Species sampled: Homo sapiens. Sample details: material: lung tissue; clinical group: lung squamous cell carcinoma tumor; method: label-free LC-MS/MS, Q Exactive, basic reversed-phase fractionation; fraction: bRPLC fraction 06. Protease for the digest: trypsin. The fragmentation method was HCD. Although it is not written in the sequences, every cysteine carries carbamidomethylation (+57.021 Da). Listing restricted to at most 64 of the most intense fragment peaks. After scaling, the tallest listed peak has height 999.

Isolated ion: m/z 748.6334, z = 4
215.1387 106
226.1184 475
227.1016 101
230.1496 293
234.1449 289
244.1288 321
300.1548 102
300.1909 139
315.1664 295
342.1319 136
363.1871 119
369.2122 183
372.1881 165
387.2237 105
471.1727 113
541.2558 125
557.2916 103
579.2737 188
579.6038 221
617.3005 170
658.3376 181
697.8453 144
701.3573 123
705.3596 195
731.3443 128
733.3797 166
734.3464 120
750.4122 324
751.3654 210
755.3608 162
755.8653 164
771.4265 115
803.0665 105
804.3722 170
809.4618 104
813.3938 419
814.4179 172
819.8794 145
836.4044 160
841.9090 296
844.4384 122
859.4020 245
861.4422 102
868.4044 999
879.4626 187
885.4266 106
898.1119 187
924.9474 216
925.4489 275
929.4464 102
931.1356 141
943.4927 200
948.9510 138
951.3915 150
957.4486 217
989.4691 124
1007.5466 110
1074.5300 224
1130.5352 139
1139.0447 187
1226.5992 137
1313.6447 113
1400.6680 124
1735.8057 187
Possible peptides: {"SLVSVTKEGLELPEDEEEKKKMEESK": 0.99}
Molecular formula: C127H215N31O49S
Error: +1.3 ppm
Share of listed intensity explained: 53%
Measured neutral mass: 2990.504 Da
Residues whose order the peaks leave open: S1-L2, V5-K7, G9-L10, K21-E23, S25-K26
Peak identities:
* 227.1016 = internal PE
* 230.1496 = internal TK
* 234.1449 = y2
* 300.1548 = internal EGL
* 300.1909 = b3
* 315.1664 = internal KEG
* 342.1319 = internal PED
* 363.1871 = y3
* 369.2122 = b4-H2O
* 387.2237 = b4
* 471.1727 = internal PEDE
* 579.2737 = y14^3
* 579.6038 = y14^3 M+1
* 697.8453 = y11^2
* 751.3654 = y6
* 755.3608 = y12^2
* 755.8653 = y12^2 M+1
* 819.8794 = y13^2
* 859.4020 = y14-H2O^2
* 861.4422 = y7-H2O
* 868.4044 = y14^2
* 879.4626 = y7
* 898.1119 = y23^3
* 924.9474 = y15^2
* 925.4489 = y15^2 M+1
* 931.1356 = y24^3
* 989.4691 = y16^2
* 1007.5466 = y8
* 1074.5300 = y18^2
* 1130.5352 = y19-NH3^2
* 1139.0447 = y19^2
* 1735.8057 = y14